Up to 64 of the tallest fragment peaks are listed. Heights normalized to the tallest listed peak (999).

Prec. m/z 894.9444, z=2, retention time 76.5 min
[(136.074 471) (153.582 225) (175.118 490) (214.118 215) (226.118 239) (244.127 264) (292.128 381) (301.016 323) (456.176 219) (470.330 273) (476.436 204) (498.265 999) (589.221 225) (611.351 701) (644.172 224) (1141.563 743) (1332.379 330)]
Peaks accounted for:
  175.118 y1
  498.265 y4
  611.351 y5
  1141.563 y10
  244.127 b3
  226.118 b3-H2O
  292.128 int. YQ
  136.074 imm Y
Peptide matches:
1. GSVYQIVQMGDLPPER, probability 0.90
Calculated mass: 1787.8876 Da; Precursor mass error: -7.5 ppm; Share of listed intensity explained: 66%; Bond coverage: 5 of 15; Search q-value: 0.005; Neutral mass: 1787.874 Da; Residues the ladder does not order: G1-V3, Y4-I6, V7-D11, P13-E15

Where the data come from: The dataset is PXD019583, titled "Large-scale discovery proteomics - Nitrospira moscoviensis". Origin (species): Nitrospira moscoviensis. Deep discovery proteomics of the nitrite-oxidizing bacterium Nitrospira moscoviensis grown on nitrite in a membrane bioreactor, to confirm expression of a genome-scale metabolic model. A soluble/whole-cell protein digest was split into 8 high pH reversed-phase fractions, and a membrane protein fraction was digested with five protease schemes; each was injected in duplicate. The sample: run type: fraction series; strain: M-1; genome: NZ_CP011801.1; material: cells; medium: NOB mineral salts medium with nitrite; setting: membrane bioreactor, steady state; extract: soluble protein fraction, high pH reversed-phase fractionated; fraction: high pH fraction 4. Cleavage enzyme: trypsin. Mass spectrometer: Q Exactive.